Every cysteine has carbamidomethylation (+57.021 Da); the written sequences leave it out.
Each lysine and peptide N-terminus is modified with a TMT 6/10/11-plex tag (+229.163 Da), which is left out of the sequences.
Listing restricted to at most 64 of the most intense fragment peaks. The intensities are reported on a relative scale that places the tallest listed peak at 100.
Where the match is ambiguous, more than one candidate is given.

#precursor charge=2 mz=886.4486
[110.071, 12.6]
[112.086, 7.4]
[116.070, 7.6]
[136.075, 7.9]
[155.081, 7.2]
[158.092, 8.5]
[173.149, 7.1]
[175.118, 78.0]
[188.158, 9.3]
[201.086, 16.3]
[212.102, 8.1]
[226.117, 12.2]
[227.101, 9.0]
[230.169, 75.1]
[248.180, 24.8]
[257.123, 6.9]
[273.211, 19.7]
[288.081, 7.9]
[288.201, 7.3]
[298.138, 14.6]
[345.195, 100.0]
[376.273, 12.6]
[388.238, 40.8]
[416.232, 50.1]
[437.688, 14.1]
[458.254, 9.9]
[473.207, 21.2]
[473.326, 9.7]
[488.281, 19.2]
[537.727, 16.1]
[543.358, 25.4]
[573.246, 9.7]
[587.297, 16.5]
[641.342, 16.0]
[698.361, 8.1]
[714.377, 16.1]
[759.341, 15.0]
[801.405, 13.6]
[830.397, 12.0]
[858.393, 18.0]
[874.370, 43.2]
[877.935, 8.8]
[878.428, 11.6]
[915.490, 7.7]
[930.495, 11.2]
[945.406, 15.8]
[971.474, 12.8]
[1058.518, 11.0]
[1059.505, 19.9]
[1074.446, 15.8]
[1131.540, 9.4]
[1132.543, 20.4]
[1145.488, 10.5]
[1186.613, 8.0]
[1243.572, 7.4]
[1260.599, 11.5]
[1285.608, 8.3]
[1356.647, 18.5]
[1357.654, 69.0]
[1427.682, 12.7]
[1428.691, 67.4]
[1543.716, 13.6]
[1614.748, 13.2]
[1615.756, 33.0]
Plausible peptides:
* DAPQGCISPEALER | firm, 99%
Mods: only the fixed ones
Calculated monoisotopic mass: 1770.8773 Da
Cleavages seen: 9 of 13
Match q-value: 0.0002
Species: Chlamydomonas reinhardtii
Neutral mass: 1770.883 Da
Residues whose order the peaks leave open: P3-Q4, P9-E10, A11-E13
Peaks accounted for:
175.118: y_1 +R
488.281: y_4 +ALE
714.377: y_6 +PE
801.405: y_7 +S
1131.540: y_10 +GCI
1356.647: y_12 +PQ
1427.682: y_13 +A
345.195: b_1 +D
416.232: b_2 +A
641.342: b_4 +PQ
698.361: b_5 +G
858.393: b_6 +C
971.474: b_7 +I
158.092: y_1-NH3
388.238: a_2
830.397: a_6
877.935: precursor-NH3++
298.138: internal PEA
112.086: imm(R-NH3)
230.169: cleaved tag

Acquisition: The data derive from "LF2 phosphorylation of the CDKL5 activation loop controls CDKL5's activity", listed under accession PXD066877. This sample is of Chlamydomonas reinhardtii origin. Sample conditions: method: TMT 6-plex, Q Exactive Plus. Digestion of the proteins employed trypsin. The peptide ions were fragmented by HCD.